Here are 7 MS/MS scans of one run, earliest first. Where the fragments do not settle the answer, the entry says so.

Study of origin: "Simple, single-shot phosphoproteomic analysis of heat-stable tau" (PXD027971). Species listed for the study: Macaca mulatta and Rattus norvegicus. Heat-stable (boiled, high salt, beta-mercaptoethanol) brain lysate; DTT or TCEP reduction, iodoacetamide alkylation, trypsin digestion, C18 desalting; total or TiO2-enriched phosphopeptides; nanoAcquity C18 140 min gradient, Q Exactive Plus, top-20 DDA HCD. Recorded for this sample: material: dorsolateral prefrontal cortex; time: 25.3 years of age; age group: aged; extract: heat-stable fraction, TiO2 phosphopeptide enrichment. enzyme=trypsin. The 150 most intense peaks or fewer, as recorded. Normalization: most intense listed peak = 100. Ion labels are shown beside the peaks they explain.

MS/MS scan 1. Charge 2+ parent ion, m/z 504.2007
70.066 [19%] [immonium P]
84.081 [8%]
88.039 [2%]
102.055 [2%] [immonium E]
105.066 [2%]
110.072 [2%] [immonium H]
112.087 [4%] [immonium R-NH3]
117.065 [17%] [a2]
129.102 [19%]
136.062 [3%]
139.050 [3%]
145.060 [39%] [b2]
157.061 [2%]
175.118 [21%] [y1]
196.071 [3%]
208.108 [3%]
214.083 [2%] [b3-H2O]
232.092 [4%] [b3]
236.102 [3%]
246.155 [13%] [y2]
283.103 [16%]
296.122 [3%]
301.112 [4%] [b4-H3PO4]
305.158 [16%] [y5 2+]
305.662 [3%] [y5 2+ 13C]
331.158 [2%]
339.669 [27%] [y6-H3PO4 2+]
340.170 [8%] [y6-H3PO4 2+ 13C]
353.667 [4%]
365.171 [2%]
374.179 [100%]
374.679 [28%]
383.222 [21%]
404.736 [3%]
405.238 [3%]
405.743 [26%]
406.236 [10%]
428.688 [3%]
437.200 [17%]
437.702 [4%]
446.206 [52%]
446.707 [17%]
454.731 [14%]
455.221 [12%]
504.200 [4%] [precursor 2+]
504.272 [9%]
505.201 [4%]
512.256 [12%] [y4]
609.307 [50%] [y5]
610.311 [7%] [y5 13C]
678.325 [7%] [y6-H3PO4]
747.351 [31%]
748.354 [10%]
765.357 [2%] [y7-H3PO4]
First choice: SGSS[+79.9663]PEHAR
Confidence in the match: confident
Close rivals: nothing close
Calculated monoisotopic mass: 1006.3869 Da | Precursor mass error: -0.1 ppm | Explained intensity: 37%

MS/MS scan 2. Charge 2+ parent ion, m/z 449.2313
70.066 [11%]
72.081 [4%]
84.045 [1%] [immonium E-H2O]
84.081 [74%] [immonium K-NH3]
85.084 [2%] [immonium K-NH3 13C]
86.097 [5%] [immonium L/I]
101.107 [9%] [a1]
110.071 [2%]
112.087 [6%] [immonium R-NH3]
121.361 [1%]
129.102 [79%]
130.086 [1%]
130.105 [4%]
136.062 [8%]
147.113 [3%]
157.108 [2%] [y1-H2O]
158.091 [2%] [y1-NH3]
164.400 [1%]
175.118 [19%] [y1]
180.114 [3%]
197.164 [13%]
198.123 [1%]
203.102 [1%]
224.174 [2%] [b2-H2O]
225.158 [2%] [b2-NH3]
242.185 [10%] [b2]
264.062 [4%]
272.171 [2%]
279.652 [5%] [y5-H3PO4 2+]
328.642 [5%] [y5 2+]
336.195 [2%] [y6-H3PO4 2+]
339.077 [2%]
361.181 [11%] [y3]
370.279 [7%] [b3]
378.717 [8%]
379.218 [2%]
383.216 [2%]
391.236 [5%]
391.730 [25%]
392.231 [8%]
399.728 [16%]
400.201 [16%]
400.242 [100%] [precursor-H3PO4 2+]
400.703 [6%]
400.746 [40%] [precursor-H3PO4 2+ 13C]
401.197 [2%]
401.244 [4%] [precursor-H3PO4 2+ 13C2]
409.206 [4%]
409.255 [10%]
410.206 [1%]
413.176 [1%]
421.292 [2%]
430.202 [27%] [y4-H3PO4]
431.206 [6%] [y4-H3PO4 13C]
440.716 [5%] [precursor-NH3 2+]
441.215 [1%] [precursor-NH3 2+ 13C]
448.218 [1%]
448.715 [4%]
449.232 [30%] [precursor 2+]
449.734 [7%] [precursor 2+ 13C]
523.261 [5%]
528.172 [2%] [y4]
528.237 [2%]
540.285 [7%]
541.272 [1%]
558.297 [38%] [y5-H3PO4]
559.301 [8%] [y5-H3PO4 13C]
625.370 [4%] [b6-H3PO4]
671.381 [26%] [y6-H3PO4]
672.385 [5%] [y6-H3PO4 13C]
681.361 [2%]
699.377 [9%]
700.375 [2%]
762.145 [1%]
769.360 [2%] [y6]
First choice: KIKS[+79.9663]GER
Confidence in the match: confident
Close rivals: nothing close
Calculated monoisotopic mass: 896.4481 Da | Precursor mass error: -0.0 ppm | Explained intensity: 62%

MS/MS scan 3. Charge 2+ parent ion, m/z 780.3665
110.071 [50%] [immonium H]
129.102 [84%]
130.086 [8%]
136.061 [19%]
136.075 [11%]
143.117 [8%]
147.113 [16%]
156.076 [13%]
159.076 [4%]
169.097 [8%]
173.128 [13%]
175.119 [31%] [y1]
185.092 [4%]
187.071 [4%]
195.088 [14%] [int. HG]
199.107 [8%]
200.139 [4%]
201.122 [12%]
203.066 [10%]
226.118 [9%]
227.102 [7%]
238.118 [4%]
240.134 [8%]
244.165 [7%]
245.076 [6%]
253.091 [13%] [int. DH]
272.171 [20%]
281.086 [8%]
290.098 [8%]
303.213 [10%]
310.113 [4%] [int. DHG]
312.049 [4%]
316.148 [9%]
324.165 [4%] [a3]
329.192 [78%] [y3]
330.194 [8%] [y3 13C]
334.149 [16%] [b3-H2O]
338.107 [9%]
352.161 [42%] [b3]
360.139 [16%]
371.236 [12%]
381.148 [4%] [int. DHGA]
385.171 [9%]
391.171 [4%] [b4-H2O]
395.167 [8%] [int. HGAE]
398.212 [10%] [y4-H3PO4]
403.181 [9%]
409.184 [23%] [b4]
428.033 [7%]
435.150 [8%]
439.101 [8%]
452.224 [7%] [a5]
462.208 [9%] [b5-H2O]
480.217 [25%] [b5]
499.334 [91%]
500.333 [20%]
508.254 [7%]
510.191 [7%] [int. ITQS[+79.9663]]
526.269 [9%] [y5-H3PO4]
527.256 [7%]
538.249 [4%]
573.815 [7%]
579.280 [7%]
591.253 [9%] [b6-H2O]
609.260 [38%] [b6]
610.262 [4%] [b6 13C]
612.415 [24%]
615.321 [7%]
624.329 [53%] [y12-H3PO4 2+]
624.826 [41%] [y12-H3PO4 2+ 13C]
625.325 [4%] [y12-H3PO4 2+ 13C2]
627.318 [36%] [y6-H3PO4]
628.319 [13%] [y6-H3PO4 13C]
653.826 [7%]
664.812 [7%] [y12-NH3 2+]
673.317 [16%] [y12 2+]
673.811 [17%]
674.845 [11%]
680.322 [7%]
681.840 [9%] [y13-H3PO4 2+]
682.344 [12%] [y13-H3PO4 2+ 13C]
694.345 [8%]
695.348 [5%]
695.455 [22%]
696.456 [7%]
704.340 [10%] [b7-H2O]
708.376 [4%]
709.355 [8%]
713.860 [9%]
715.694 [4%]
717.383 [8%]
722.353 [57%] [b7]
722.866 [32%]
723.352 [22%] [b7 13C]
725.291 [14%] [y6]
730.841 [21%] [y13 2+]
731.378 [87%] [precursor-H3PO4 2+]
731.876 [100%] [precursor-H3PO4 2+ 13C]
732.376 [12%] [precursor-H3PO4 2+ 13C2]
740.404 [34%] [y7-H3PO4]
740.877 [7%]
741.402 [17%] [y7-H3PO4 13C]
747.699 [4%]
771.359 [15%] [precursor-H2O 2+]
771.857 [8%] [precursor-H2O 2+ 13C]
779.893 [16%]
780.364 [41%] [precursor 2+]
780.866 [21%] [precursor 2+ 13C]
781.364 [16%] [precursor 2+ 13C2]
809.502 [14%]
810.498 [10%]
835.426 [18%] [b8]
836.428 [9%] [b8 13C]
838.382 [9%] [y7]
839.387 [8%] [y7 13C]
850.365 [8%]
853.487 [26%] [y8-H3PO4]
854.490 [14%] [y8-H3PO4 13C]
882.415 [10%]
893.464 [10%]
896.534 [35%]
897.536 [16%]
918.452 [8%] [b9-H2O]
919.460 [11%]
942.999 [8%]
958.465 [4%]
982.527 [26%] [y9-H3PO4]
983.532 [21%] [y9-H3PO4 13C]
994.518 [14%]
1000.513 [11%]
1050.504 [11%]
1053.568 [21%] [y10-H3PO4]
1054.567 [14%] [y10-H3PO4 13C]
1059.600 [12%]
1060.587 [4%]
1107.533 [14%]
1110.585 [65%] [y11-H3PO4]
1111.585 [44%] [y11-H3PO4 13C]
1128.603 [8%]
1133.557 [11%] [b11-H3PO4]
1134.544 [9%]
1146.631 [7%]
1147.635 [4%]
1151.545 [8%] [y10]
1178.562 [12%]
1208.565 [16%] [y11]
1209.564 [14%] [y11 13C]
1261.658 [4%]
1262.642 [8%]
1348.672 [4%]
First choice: VDHGAEIITQS[+79.9663]PGR
Confidence in the match: probable
Close rivals: nothing close
Calculated monoisotopic mass: 1558.7141 Da | Precursor mass error: +2.8 ppm | Explained intensity: 58%

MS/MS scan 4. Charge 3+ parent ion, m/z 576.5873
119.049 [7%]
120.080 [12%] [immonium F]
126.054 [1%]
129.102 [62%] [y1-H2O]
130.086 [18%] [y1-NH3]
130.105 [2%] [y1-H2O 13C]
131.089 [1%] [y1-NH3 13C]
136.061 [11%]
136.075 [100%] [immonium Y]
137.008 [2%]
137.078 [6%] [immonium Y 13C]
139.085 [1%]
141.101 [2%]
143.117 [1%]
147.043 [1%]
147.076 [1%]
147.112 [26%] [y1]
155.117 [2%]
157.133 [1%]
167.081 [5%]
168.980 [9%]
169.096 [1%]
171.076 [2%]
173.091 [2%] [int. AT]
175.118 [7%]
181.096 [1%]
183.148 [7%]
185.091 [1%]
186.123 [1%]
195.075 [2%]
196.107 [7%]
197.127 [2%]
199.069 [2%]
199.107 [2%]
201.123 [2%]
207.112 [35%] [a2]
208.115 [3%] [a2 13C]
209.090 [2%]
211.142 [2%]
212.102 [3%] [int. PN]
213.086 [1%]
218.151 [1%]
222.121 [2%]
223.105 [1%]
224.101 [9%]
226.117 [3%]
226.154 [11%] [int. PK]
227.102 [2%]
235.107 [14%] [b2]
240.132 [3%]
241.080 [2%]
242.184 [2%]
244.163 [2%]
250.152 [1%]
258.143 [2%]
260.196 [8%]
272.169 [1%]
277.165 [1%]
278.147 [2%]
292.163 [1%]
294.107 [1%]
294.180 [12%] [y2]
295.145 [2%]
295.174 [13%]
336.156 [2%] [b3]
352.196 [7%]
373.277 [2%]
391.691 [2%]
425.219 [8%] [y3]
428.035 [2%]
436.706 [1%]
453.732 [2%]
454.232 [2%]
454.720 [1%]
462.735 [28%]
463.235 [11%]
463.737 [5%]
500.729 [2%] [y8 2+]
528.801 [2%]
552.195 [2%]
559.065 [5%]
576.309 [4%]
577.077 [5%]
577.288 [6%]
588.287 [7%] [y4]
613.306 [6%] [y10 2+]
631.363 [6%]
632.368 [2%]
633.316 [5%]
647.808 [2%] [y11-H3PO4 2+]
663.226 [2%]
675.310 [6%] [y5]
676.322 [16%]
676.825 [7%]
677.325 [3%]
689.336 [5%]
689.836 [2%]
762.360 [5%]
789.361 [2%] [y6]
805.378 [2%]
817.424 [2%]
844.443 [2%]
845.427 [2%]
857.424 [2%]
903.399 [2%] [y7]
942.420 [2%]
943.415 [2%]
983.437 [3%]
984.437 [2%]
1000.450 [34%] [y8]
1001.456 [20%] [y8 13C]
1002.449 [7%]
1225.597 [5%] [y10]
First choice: YATS[+79.9663]PKPNNSYMFK
Confidence in the match: confident
Close rivals: nothing close
Calculated monoisotopic mass: 1726.7426 Da | Precursor mass error: -1.5 ppm | Explained intensity: 56%

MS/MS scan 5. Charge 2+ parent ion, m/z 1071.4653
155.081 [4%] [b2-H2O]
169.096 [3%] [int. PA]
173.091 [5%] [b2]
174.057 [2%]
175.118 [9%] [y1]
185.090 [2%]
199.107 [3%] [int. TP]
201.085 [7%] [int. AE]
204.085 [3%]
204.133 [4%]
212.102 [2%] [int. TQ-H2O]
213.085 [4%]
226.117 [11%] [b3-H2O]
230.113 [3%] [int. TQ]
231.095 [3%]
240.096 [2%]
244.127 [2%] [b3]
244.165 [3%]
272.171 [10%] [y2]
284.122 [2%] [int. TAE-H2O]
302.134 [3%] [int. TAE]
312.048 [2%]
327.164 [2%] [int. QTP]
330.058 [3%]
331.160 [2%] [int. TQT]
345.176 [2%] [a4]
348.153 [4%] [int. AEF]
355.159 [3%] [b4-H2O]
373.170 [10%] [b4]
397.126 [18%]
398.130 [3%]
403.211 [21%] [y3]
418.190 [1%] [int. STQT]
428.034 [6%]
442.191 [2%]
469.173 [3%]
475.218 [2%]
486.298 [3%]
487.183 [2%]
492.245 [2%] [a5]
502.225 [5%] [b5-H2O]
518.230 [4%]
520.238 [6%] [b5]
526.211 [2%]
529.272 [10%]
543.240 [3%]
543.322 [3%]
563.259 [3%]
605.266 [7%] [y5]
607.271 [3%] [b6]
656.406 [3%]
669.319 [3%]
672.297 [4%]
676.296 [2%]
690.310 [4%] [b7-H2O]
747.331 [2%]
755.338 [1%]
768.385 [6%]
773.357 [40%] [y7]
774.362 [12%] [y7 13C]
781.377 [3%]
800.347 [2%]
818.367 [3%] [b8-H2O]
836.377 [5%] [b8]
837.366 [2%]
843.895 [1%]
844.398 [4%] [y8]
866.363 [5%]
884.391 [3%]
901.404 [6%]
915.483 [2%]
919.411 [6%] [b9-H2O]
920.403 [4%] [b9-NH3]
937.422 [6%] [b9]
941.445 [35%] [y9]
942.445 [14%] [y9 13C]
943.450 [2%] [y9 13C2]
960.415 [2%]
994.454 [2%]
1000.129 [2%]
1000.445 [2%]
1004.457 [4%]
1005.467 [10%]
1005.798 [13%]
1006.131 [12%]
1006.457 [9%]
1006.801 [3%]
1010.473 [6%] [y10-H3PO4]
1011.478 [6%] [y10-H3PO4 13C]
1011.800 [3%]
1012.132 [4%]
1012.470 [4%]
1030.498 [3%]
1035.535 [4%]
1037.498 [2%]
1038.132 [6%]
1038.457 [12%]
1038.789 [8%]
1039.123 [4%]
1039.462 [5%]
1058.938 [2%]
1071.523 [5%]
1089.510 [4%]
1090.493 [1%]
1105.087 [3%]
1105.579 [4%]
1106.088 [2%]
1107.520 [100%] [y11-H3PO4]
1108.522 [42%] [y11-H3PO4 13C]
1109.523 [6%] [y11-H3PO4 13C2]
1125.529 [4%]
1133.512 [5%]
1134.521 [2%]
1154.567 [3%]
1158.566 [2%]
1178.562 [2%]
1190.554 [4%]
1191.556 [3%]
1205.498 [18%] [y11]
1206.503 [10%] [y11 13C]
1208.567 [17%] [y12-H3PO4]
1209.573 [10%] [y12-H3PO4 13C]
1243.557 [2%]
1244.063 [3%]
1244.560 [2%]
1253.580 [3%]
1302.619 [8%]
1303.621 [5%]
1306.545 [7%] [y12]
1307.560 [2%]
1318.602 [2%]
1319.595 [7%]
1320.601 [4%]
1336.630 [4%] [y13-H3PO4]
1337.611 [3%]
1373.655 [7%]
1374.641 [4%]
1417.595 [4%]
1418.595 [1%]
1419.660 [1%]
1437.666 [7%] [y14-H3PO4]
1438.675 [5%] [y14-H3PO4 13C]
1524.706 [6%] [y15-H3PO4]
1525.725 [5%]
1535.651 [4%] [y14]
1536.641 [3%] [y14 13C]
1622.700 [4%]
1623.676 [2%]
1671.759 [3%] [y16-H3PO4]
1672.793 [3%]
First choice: ATAEFSTQTPS[+79.9663]PAPASDMPR
Confidence in the match: confident
Close rivals: nothing close
Calculated monoisotopic mass: 2140.9137 Da | Precursor mass error: +1.1 ppm | Explained intensity: 59%

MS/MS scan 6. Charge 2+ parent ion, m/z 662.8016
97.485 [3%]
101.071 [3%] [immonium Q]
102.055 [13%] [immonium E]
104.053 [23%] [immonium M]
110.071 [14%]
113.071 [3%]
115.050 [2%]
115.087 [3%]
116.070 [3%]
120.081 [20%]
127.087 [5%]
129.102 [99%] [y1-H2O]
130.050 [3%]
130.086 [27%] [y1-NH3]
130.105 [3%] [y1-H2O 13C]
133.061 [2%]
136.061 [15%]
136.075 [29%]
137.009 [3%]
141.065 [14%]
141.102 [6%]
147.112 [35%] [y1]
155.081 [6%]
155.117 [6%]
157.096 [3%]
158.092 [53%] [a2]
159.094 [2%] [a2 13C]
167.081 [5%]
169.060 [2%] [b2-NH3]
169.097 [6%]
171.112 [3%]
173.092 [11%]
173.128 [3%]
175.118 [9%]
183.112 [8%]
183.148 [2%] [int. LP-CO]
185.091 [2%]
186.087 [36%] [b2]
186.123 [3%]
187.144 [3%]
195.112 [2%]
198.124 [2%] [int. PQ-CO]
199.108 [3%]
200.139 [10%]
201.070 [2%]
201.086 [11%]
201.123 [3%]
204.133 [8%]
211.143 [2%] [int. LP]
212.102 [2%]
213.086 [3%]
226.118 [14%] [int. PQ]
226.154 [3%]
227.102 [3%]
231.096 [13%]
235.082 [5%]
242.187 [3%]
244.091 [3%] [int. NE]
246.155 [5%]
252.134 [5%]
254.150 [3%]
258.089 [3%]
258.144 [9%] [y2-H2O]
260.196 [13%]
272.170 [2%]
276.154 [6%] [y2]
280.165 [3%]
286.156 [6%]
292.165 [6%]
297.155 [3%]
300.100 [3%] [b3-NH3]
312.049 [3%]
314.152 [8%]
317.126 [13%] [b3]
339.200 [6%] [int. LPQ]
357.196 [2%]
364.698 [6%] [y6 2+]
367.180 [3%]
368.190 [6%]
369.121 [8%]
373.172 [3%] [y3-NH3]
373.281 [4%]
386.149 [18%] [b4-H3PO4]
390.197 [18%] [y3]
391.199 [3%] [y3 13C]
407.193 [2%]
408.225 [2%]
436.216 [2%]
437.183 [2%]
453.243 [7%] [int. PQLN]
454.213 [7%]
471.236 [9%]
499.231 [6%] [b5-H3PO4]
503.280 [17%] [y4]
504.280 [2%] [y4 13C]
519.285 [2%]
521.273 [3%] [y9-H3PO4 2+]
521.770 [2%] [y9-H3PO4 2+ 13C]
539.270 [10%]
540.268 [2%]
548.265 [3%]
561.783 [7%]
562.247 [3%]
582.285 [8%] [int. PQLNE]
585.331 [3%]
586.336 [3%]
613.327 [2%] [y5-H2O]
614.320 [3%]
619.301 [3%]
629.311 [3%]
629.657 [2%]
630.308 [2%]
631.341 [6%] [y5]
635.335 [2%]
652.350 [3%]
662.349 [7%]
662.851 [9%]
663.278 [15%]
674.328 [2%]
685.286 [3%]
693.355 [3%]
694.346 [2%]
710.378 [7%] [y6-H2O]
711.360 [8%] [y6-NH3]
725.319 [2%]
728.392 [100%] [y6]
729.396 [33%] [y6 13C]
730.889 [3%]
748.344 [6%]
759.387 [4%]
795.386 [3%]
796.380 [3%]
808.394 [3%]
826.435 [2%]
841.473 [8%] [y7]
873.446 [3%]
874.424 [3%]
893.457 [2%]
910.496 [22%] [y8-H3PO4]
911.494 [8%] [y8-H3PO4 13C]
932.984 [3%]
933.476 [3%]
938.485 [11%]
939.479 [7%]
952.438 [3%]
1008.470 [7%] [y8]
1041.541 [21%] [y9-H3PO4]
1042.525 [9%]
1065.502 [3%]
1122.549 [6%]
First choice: NAMS[+79.9663]LPQLNEK
Confidence in the match: confident
Close rivals: nothing close
Calculated monoisotopic mass: 1323.5894 Da | Precursor mass error: -0.6 ppm | Explained intensity: 55%

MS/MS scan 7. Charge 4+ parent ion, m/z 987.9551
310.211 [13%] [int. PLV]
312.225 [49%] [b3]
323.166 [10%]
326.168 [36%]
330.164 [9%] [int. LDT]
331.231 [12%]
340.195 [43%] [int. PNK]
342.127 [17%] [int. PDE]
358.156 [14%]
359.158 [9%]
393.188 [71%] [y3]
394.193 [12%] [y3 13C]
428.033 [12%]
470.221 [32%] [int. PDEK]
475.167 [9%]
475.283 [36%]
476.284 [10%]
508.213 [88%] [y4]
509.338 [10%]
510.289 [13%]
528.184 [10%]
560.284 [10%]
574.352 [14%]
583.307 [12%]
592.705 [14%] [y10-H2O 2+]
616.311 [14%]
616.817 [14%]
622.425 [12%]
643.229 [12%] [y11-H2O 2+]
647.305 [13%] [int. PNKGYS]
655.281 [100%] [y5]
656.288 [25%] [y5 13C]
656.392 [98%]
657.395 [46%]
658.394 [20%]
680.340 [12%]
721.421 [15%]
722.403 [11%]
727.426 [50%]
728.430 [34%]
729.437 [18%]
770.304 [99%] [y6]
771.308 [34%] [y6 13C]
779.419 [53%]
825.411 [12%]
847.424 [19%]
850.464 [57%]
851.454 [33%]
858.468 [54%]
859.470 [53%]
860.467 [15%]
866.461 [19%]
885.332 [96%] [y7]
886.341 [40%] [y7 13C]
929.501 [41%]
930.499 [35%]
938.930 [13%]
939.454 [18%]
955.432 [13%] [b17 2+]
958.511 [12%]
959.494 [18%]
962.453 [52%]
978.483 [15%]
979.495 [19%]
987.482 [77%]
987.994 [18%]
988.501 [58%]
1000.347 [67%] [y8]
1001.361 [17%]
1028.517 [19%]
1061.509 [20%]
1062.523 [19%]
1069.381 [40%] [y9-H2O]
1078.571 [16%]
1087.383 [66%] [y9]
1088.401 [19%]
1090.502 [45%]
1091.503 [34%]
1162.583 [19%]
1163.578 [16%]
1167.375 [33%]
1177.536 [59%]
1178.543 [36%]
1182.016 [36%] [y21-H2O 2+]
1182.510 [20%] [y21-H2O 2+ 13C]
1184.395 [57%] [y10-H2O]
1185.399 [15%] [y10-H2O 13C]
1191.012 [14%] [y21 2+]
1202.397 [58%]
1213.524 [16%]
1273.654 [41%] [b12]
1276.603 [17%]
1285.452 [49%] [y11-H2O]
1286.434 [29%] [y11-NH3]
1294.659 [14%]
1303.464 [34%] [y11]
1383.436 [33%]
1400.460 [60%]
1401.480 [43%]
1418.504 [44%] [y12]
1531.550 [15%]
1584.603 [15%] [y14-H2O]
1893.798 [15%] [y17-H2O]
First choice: LVVPNKGYSSLDQS[+79.9663]PDEKPLVALDTDSDDDFDMSR
Confidence in the match: possible
Close rivals: LVVPNKGYSSLDQSPDEKPLVALDTDS[+79.9663]DDDFDMSR (unlikely); LVVPNKGYSS[+79.9663]LDQSPDEKPLVALDTDSDDDFDMSR (unlikely)
Localization is not certain.